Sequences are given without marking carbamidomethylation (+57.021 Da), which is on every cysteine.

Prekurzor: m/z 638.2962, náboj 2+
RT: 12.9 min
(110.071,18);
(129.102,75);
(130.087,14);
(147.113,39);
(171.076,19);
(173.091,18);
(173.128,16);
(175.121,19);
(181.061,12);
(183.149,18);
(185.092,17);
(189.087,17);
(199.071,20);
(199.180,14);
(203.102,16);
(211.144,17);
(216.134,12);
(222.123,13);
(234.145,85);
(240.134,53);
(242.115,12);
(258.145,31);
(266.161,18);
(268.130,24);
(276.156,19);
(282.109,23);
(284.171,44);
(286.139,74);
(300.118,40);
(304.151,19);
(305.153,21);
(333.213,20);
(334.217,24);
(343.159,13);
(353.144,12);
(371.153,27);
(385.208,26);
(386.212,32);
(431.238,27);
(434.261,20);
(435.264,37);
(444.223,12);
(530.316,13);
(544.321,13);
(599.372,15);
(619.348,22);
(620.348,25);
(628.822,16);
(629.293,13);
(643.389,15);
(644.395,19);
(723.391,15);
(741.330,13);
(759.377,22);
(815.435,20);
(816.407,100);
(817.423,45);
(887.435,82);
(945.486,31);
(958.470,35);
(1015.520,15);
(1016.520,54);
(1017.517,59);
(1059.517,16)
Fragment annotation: 147.113: y1; 284.171: y2; 431.238: y3; 530.316: y4; 759.377: y6; 816.407: y7; 887.435: y8; 444.223: y8^2+; 958.470: y9; 1059.517: y10; 129.102: y1-H2O; 130.087: y1-NH3; 266.161: y2-H2O; 199.071: b2-H2O; 300.118: b3-H2O; 371.153: b4-H2O; 189.087: a2; 629.293: prec-H2O^2+; 110.071: Imm-H
Rank 1: ESTAAGNDVFHK
Probability correct: 90%
Chemical formula: C54H82N16O20 | Precursor error: -8.8 ppm | Explained intensity: 36% | Neutral mass: 1274.578 Da | Order not shown by the fragments: E1-S2, N7-D8

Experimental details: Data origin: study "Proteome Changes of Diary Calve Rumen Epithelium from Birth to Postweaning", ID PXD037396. The sample was sourced from Bos taurus. The sample was digested using trypsin. Instrument: Q Exactive HF, HCD.